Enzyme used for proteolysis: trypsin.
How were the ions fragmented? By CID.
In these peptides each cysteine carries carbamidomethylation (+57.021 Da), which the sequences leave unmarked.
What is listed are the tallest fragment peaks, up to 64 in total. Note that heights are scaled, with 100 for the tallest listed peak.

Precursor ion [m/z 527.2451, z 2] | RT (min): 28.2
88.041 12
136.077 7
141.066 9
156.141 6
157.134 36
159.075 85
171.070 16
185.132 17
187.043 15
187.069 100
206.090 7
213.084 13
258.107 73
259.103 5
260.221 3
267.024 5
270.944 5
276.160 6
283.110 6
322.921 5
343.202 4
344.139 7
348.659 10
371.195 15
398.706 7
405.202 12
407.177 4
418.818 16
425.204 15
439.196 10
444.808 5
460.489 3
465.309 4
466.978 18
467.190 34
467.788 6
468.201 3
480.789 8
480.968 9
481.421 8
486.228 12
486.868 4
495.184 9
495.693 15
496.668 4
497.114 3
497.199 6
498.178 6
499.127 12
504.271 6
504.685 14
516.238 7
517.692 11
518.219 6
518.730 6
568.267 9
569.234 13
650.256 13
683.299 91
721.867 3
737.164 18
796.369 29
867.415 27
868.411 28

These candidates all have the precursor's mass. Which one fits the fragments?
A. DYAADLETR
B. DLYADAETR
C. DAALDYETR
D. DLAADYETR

Answer C: DAALDYETR.

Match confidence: confident
Annotated peaks: 187.069 b2, 683.299 y5, 159.075 a2, 258.107 b3, 796.369 y6, 868.411 y7 M+1, 867.415 y7, 371.195 b4, 425.204 y7-18^2, 486.228 b5, 405.202 y3, 568.267 y4, 136.077 imm Y, 276.160 y2, 518.730 parent-17^2, 468.201 b5-18